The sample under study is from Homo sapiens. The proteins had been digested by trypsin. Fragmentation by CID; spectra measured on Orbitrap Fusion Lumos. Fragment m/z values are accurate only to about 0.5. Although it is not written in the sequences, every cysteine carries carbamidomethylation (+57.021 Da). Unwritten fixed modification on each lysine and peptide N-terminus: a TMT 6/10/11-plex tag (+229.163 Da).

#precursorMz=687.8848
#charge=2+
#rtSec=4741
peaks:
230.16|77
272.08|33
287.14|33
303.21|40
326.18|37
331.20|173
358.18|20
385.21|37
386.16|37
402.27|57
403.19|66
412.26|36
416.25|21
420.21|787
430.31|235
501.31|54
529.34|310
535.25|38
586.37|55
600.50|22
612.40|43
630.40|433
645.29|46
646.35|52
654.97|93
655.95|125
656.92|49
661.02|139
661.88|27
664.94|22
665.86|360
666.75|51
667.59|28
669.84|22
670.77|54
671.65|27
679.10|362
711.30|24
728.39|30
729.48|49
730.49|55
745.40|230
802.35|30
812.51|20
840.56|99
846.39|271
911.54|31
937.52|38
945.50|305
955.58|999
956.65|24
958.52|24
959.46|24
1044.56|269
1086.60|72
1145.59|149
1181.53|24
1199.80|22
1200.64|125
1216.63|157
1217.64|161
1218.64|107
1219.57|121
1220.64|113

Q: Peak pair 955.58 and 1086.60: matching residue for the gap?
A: Observed 131.02, residue mass 131.04, matched to methionine (M).

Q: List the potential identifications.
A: TVVTPLDMNR, probability 99%

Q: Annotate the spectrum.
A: [(420.21, "y3"), (535.25, "y4"), (745.40, "y6"), (846.39, "y7"), (945.50, "y8"), (1044.56, "y9"), (331.20, "b1"), (430.31, "b2"), (529.34, "b3"), (630.40, "b4"), (840.56, "b6"), (955.58, "b7"), (1086.60, "b8"), (1200.64, "b9"), (272.08, "y2-NH3"), (403.19, "y3-NH3"), (728.39, "y6-NH3"), (412.26, "b2-H2O"), (612.40, "b4-H2O"), (937.52, "b7-H2O"), (303.21, "a1"), (501.31, "a3"), (812.51, "a6"), (679.10, "prec-H2O^2+"), (956.65, "b7 M+1")]